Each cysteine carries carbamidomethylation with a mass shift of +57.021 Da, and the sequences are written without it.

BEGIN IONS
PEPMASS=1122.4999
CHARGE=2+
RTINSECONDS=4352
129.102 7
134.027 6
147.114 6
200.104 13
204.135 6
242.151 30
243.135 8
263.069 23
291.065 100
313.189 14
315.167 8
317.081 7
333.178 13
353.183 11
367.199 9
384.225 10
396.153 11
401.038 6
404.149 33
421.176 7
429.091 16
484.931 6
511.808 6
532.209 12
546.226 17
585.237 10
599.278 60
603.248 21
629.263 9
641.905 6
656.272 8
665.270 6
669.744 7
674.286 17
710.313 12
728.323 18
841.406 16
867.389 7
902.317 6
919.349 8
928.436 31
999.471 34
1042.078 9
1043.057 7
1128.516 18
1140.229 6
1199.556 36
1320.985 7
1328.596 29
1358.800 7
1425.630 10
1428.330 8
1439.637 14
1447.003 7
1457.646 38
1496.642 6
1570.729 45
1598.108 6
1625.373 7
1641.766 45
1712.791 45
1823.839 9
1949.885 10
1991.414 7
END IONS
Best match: CEIQ[Deamidated]AALEEAEASLEHEEGK - 50% or CELQ[Deamidated]AALEEAEASLEHEEGK - 50%
Fragment matches, taking the likeliest candidate: y5 (599.28), y14 (1570.73), y16 (1712.79), y15 (1641.77), y13 (1457.65), y11 (1199.56), y9 (999.47), y8 (928.44), y12 (1328.60), b5 (603.25), y6 (728.32), y10 (1128.52), b6 (674.29), y7 (841.41), y13-H2O (1439.64), y3 (333.18), y6-H2O (710.31), b4 (532.21), int. EHE (396.15), b5-H2O (585.24), y17-H2O (1823.84), int. EI (243.14), y3-H2O (315.17), b6-H2O (656.27), y1-H2O (129.10), y1 (147.11), y2 (204.14)

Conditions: The sample was taken from Homo sapiens. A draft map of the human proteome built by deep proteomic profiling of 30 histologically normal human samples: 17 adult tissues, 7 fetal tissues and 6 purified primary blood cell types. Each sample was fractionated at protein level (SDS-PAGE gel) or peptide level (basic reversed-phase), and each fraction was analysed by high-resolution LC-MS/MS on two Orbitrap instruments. Experimental condition: clinical group: histologically normal; time: adult; material: esophagus; extract: basic reversed-phase peptide fractionation; method: basic reversed-phase fractionation, LTQ Orbitrap Elite; fraction: 24. enzyme=trypsin. Precursors were fragmented using HCD.